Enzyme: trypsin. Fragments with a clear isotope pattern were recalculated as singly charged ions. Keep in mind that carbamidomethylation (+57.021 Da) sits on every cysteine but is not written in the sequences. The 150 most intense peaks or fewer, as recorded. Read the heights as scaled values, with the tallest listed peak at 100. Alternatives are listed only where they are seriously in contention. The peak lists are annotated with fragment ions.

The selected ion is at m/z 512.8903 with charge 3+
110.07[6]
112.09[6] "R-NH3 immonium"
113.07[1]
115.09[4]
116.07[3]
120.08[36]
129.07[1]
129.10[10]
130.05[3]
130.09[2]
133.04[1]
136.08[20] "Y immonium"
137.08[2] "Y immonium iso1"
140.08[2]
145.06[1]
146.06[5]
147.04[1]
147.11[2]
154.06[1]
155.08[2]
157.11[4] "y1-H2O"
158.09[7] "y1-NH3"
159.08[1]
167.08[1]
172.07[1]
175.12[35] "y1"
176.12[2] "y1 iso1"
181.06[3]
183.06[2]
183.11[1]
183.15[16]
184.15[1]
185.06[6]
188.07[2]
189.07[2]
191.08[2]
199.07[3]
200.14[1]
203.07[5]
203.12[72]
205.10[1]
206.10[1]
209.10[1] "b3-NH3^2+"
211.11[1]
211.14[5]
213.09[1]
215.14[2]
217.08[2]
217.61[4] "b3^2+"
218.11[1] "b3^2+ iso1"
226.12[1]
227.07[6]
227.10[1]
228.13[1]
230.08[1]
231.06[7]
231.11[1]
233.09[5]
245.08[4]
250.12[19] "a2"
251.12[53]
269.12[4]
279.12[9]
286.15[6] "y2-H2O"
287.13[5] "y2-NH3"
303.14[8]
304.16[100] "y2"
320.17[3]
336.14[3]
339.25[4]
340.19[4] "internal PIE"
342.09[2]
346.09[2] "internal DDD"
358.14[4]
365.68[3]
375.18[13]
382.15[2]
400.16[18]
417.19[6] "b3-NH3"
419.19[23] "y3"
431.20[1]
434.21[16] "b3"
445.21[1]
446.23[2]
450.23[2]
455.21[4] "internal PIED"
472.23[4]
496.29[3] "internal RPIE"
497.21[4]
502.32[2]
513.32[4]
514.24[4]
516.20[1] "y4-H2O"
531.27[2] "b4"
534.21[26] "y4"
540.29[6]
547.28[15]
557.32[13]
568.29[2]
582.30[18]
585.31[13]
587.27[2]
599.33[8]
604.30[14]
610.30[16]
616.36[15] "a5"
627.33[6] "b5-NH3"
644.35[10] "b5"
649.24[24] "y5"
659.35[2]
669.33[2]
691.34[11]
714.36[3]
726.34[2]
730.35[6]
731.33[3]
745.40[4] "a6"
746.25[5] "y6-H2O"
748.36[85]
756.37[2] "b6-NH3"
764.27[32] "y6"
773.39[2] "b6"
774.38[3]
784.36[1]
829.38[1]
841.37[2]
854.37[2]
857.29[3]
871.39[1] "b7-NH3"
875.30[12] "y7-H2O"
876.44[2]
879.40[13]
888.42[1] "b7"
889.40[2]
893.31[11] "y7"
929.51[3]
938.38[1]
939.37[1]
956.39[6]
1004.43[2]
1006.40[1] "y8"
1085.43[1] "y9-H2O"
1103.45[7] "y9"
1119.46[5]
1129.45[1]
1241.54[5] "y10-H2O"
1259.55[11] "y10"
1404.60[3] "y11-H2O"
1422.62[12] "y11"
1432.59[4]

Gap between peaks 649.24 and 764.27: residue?
Here the gap is 115.03, a match for aspartate (D) with its residue mass of 115.03.

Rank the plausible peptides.
NYRPIEDDDDER, very high

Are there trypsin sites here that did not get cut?
Zero.